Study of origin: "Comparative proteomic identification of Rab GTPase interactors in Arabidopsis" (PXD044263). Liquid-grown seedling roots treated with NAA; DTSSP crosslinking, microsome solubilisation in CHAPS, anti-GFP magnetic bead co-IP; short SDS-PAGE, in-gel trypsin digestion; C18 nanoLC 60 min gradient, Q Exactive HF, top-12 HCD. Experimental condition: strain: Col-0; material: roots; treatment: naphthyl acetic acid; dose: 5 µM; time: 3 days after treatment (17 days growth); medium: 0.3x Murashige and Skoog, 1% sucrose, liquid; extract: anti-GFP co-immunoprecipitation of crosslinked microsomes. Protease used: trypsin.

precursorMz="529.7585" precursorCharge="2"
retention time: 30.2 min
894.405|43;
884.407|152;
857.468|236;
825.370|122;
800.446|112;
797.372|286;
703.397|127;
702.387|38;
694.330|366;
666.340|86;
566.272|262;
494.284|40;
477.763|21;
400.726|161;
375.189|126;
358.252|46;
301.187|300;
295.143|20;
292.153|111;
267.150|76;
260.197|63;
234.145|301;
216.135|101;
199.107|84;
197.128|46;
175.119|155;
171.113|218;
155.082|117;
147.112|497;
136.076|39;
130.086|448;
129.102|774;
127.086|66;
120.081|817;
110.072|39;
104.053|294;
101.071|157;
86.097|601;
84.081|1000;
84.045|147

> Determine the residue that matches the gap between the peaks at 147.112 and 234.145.
The spacing comes out at 87.033. That corresponds to serine (S), residue mass 87.032.

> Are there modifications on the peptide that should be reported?
None to report.

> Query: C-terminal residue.
The residue is lysine (K).

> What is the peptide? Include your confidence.
FFRDQMSK
Estimated confidence: 0.99

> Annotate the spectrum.
84.081 (imm K-NH3), 120.081 (imm F), 129.102 (y1-H2O), 147.112 (y1), 130.086 (y1-NH3), 694.330 (b5), 234.145 (y2), 104.053 (imm M), 797.372 (a6), 566.272 (b4), 101.071 (imm Q), 84.045 (imm Q-NH3), 825.370 (b6), 216.135 (y2-H2O), 666.340 (a5), 267.150 (a2), 295.143 (b2)

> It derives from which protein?
V-type proton ATPase subunit a3 (VHA-a3, Q8W4S4), residues 79 to 86 (shared; other genes: 3).

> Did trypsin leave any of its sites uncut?
1 left uncut: after R3.

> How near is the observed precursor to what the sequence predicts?
Calculated m/z 529.7580 implies an error of +0.9 ppm.